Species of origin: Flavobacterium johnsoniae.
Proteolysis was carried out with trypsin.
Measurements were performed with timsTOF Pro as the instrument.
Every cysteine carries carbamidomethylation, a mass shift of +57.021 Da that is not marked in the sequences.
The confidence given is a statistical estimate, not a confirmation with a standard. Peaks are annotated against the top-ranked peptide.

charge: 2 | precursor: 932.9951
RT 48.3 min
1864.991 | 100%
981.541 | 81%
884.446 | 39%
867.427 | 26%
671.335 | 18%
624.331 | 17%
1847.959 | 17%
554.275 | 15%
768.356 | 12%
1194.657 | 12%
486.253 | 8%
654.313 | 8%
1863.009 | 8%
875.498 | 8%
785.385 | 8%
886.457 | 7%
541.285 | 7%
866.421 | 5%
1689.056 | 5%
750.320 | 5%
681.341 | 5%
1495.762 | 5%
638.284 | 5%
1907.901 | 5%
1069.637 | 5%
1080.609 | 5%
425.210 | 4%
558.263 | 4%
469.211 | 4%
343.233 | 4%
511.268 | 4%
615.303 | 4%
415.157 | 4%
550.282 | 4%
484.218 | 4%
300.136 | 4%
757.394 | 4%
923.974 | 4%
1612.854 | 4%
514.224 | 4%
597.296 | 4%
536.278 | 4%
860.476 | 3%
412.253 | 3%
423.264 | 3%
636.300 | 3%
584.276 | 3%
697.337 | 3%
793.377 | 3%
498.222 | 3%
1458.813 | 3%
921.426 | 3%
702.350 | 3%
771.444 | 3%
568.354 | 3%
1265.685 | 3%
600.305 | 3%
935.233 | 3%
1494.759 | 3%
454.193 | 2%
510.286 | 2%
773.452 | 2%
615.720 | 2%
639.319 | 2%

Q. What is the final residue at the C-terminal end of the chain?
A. K (lysine).

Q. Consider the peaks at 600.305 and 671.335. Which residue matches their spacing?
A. Spacing 71.030 -> alanine (A), residue mass 71.037.

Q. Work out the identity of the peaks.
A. 423.26 y3 +LYK; 510.29 y4 +S; 624.33 y5 +N; 981.54 y8 +PFI; 1080.61 y9 +V; 1194.66 y10 +N; 1265.69 y11 +A; 1494.76 y13 +DN; 486.25 b5; 600.31 b6 +N; 671.34 b7 +A; 785.39 b8 +N; 884.45 b9 +V; 654.31 b7-NH3; 768.36 b8-NH3; 866.42 b9-H2O; 867.43 b9-NH3; 923.97 p-H2O^2+; 1864.99 p; 415.16 internal-DNAN

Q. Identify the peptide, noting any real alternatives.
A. VSAIDNANVPFINSLYK, probability 99%

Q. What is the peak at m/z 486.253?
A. The signal at m/z 486.253 is annotated b5: the first 5 residues (VSAID), charge 1+.